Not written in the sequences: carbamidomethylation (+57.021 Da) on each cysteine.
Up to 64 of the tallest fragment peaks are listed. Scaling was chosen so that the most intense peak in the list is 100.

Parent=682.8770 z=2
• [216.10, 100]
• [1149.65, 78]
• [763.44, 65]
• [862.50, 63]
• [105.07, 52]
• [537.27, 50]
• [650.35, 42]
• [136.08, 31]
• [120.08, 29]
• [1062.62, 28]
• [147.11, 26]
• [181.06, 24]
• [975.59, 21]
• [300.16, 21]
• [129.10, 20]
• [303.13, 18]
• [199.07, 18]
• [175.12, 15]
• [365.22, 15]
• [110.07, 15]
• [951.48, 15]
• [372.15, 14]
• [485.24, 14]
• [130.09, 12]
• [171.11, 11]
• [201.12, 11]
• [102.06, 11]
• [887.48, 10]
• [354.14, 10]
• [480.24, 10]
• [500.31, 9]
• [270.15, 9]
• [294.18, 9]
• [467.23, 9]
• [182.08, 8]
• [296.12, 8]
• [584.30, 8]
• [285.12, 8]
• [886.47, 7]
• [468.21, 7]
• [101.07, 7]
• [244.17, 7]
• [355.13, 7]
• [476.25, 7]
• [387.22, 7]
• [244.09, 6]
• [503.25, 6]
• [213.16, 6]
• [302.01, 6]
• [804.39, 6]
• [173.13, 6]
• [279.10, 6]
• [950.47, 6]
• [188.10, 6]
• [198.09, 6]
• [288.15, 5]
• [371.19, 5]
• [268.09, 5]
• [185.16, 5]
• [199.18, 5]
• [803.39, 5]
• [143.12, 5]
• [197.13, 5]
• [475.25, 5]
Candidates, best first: {"SQSSLVLIGDAFK": 0.99}
Error: +3.5 ppm; Bonds covered: 11 of 12; Protein match: Myomesin-2 (MYOM2, P54296); Protein positions: 1099-1111; Protein's organism: Homo sapiens; Measured neutral mass: 1363.739 Da; Order not shown by the fragments: S1-Q2
Assigned peaks: 147.11 [y1] | 294.18 [y2] | 365.22 [y3] | 480.24 [y4] | 537.27 [y5] | 650.35 [y6] | 763.44 [y7] | 862.50 [y8] | 975.59 [y9] | 1062.62 [y10] | 1149.65 [y11] | 216.10 [b2] | 303.13 [b3] | 503.25 [b5] | 129.10 [y1-H2O] | 130.09 [y1-NH3] | 198.09 [b2-H2O] | 199.07 [b2-NH3] | 285.12 [b3-H2O] | 372.15 [b4-H2O] | 485.24 [b5-H2O] | 584.30 [b6-H2O] | 188.10 [a2] | 475.25 [a5] | 143.12 [int. IG-CO] | 171.11 [int. IG] | 173.13 [int. SL-CO] | 185.16 [int. LV-CO] | 201.12 [int. SL] | 213.16 [int. LV] | 244.09 [int. GDA] | 270.15 [int. SSL-H2O] | 288.15 [int. SSL] | 387.22 [int. SSLV] | 101.07 [Imm-Q] | 120.08 [Imm-F]

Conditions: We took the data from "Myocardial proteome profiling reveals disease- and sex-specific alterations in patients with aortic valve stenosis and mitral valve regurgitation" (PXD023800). The sample was obtained from Homo sapiens. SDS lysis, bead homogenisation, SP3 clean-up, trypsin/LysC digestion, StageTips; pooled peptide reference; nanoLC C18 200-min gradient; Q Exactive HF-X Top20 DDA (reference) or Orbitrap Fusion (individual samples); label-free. Protein digestion was performed with trypsin. Fragmented using HCD.